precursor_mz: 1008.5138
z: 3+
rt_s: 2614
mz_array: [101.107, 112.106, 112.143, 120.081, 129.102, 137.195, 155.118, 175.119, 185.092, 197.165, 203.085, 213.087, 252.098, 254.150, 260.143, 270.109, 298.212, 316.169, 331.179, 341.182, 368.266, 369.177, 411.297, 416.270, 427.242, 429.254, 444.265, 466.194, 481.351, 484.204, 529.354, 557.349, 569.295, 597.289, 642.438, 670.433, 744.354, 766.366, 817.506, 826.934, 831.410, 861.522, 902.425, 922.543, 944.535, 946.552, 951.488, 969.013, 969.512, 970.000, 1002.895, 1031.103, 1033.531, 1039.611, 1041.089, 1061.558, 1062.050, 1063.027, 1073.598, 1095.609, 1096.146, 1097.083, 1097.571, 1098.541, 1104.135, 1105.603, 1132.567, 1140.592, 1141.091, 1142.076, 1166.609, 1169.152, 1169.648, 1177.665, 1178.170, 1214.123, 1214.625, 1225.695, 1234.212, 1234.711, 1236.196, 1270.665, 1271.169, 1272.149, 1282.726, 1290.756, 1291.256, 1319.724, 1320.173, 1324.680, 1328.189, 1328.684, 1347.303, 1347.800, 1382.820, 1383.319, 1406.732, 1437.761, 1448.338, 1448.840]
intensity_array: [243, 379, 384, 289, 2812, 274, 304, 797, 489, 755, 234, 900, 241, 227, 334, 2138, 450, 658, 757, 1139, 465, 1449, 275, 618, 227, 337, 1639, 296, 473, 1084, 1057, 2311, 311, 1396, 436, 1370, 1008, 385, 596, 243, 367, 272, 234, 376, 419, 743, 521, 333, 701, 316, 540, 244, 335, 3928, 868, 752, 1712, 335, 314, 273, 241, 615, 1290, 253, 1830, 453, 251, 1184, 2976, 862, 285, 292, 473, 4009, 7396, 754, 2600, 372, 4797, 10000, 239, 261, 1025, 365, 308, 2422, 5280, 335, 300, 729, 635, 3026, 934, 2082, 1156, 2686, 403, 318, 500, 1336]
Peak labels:
175.119 y1
766.366 y7
951.488 y9
1166.609 y11
1324.680 y13
1437.761 y14
969.013 y18(2+)
1061.558 y20(2+)
1097.083 y21(2+)
1140.592 y22(2+)
1214.123 y23(2+)
1270.665 y24(2+)
1328.189 y25(2+)
213.087 b2
270.109 b3
369.177 b4
484.204 b5
597.289 b6
744.354 b7
902.425 b9
252.098 b3-18
466.194 b5-18
185.092 a2
341.182 a4
569.295 a6
101.107 K immonium
120.081 F immonium
969.512 y18(2+)+i
1141.091 y22(2+)+i
Peptide call: DPGVDLFSAGQWVDVIGTSKGKGFQGAMR
ID confidence: highly likely
Lower-ranked matches: none
PTMs: none
Formula: C134H207N37O41S
Explained intensity: 21%
Taxon: Akkermansia muciniphila
Order not shown by the fragments: D1-P2, G10-Q11, W12-V15, G17-T18, S19-K20, G21-K22, G23-M28
Probable second peptide in the scan: KMALILFEPFIIHRLKELGYVHTVR, charge 3, m/z 1008.59; its peaks: b2 260.143, b3 331.179, b4 444.265, b5 557.349, b6 670.433, b7 817.506, y8 944.535

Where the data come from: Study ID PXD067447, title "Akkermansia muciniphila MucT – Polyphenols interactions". Species of origin: Akkermansia muciniphila ATCC BAA-835. Sample details: strain: MucT (ATCC BAA-835); material: cells; medium: basal medium; treatment: vehicle control; time: 12 h. Digestion was done with trypsin. Spectra were acquired by HCD fragmentation; the instrument was Orbitrap Exploris 480.